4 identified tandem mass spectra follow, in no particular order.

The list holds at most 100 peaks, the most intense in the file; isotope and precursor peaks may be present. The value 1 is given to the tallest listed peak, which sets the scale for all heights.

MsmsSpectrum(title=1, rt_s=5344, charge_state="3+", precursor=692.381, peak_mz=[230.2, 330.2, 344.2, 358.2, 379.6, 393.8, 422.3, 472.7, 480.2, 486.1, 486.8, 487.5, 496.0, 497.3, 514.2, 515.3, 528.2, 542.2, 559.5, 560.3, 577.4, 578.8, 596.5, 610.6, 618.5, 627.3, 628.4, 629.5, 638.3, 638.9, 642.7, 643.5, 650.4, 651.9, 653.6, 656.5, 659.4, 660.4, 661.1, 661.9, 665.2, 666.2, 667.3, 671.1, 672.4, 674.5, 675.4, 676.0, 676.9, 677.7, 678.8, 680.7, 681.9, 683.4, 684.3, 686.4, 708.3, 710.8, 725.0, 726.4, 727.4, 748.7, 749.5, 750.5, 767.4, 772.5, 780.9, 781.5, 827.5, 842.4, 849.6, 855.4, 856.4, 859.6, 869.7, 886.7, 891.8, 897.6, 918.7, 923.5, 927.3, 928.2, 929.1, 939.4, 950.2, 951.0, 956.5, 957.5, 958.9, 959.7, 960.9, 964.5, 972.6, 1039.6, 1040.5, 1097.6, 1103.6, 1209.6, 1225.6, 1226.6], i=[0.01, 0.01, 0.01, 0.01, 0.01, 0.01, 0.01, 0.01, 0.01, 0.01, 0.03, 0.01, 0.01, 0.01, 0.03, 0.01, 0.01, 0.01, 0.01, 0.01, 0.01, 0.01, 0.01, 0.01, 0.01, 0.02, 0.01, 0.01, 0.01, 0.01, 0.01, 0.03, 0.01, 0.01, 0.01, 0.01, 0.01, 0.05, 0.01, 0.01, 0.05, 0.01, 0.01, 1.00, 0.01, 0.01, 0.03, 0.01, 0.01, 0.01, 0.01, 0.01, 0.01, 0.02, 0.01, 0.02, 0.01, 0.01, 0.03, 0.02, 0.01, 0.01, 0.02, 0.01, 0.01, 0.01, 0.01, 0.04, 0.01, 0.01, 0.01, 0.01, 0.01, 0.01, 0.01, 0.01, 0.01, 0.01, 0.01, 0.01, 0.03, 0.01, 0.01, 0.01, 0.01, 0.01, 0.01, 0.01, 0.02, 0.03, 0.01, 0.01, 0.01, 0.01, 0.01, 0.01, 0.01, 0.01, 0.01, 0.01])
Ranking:
1) [TMT6plex]-QK[TMT6plex]AGEM[Oxidation]TEVLPNQR | 90%
Modifications: a TMT 6/10/11-plex tag on the N-terminus, a TMT 6/10/11-plex tag on K2 and oxidation on M6 | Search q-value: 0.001
Fragment assignments: 781.5 b(10)++ | 725.0 b(9)++ | 514.2 y(4) | 486.8 b(5)++ | 675.4 b(8)++ | 686.4 precursor-H2O+++ | 515.3 y(4) isotope

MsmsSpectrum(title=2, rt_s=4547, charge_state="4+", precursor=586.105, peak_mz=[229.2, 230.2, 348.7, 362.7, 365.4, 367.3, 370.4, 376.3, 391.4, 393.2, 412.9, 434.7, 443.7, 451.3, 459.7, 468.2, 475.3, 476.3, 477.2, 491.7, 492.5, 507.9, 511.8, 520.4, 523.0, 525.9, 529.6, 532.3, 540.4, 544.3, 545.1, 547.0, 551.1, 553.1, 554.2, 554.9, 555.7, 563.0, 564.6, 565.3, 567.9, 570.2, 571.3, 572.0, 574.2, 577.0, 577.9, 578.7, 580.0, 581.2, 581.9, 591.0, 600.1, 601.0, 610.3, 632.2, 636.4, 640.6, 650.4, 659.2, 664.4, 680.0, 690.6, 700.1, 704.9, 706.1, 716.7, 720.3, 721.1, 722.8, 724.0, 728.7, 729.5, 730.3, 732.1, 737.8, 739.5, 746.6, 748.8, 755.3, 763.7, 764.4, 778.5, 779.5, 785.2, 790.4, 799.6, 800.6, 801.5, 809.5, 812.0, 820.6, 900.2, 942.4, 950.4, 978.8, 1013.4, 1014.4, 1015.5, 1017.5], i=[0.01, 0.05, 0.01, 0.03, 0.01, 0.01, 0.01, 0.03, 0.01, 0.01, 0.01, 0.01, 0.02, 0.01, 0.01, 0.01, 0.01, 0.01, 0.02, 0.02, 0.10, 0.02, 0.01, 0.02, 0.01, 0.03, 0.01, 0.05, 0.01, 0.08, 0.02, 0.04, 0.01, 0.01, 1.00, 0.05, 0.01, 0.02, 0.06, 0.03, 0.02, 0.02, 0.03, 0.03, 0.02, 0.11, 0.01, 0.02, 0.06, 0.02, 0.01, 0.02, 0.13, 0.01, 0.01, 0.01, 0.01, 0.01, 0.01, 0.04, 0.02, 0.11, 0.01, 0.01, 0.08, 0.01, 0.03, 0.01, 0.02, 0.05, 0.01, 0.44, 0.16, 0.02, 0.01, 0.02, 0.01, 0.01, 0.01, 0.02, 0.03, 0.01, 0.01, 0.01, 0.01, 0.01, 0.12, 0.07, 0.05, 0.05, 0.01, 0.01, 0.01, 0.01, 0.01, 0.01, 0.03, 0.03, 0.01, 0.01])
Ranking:
1) [TMT6plex]-HK[TMT6plex]GSDSEQLK[TMT6plex]PAK[TMT6plex] | 99%
Modifications: a TMT 6/10/11-plex tag on the N-terminus, a TMT 6/10/11-plex tag on K2, a TMT 6/10/11-plex tag on K10 and a TMT 6/10/11-plex tag on K13 | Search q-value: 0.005 | Taxon: Rattus norvegicus
Fragment assignments: 728.7 y(9)-H2O++ | 600.1 b(10)+++ or b(7)++ | 680.0 y(8)++ | 492.5 b(5)++ | 544.3 y(3) | 809.5 y(11)++ | 376.3 y(1) | 572.0 y(6)++ | 362.7 b(2)++ | 664.4 b(8)++ | 507.9 y(5)++ | 721.1 b(9)++ | 545.1 y(3) isotope

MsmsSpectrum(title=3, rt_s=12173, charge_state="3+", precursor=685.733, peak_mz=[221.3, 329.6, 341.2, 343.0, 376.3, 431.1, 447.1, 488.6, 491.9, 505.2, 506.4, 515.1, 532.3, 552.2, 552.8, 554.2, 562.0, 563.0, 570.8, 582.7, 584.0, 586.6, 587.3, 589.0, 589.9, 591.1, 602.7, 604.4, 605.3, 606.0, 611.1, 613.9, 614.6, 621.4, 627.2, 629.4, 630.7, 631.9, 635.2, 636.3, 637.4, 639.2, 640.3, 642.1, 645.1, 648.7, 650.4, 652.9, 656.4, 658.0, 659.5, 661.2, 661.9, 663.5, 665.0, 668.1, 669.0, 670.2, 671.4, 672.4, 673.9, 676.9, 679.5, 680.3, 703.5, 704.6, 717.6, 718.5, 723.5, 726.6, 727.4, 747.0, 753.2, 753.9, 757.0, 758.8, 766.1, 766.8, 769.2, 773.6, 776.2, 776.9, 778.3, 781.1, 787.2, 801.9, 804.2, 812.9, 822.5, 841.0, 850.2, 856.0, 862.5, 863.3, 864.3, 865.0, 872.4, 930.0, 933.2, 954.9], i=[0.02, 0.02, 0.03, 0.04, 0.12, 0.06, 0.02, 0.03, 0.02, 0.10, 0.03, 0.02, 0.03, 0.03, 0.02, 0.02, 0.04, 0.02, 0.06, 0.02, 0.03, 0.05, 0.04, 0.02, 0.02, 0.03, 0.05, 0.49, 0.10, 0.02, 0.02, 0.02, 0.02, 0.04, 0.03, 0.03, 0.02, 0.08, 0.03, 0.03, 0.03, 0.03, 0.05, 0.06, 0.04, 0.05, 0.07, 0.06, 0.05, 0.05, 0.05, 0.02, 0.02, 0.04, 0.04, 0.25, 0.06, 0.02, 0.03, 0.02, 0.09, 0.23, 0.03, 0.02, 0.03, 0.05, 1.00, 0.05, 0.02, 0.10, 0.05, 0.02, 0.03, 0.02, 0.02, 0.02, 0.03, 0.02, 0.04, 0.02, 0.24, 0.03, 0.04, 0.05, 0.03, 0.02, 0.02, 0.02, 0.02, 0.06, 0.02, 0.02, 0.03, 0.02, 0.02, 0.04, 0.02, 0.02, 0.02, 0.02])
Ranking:
1) [TMT6plex]-YVTVVANFGATVVEK[TMT6plex] | 99%
Modifications: a TMT 6/10/11-plex tag on the N-terminus and a TMT 6/10/11-plex tag on K15 | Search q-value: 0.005 | Taxon: Rattus norvegicus
Fragment assignments: 717.6 b(12)-H2O++ | 604.4 y(3) | 668.1 b(11)-H2O++ | 776.2 b(13)++ | 676.9 b(11)++ | 376.3 y(1) | 505.2 y(2) | 726.6 b(12)++ | 605.3 y(3) isotope | 673.9 y(11)-NH3++ or y(11)-H2O++ | 703.5 y(4) | 862.5 b(6) | 506.4 y(2) isotope

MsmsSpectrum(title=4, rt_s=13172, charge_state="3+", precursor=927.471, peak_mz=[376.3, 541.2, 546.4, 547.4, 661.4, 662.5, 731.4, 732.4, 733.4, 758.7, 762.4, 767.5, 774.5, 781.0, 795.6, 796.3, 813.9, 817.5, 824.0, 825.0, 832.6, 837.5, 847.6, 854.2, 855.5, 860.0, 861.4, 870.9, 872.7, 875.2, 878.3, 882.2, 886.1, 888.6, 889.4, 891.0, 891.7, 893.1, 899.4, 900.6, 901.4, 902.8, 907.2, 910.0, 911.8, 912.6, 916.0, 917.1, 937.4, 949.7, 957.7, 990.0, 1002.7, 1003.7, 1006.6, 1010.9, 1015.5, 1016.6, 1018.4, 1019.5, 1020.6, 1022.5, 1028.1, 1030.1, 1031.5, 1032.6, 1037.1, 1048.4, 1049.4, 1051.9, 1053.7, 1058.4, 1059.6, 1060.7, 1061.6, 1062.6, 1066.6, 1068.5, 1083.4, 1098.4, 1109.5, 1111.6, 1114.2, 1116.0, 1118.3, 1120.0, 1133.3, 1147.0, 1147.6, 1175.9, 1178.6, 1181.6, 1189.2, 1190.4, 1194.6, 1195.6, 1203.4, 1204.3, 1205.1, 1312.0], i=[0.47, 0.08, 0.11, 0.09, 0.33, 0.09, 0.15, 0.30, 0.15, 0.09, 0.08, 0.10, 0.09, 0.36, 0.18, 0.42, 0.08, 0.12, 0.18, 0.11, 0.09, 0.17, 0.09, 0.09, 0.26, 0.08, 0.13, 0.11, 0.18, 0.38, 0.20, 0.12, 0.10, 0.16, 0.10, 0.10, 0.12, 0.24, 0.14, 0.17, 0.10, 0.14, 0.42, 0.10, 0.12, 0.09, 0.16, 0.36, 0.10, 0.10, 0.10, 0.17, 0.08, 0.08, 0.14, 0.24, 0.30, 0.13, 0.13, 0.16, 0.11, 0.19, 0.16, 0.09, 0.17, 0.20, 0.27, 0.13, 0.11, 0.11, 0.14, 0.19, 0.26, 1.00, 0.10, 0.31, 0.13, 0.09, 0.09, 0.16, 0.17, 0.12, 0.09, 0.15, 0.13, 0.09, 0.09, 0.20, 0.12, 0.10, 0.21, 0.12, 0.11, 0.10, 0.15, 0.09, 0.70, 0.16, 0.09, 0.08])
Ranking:
1) [TMT6plex]-DATSQPAMC[Carbamidomethyl]LQTDIMNLDGIK[TMT6plex] | 90%
Modifications: a TMT 6/10/11-plex tag on the N-terminus, carbamidomethylation on C9 and a TMT 6/10/11-plex tag on K21 | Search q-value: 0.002
Fragment assignments: 1060.7 b(17)++ | 1203.4 b(20)++ | 376.3 y(1) | 875.2 y(13)++ | 661.4 y(4) | 732.4 b(5) | 795.6 y(12)++ | 1031.5 b(8) | 888.6 y(6) | 1019.5 y(7) | 733.4 b(5) isotope | 1118.3 b(18)++ | 1020.6 y(7) isotope | 546.4 y(3) | 767.5 b(12)++ | 774.5 y(5) | 662.5 y(4) isotope

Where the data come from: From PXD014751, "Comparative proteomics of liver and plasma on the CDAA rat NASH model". The sample is from Rattus norvegicus. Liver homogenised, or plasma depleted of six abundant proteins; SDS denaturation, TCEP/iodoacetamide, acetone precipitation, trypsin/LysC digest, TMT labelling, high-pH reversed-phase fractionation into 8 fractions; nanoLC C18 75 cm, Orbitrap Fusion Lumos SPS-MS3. The sample: strain: Han Wistar (RjHan:WI); time: 12 weeks on diet; diet: CDAA and CSAA animals mixed in one TMT plex. The protein sample was treated with trypsin for digestion. Measured on Orbitrap Fusion Lumos (CID). MS2 resolution: low (0.5 m/z tolerance).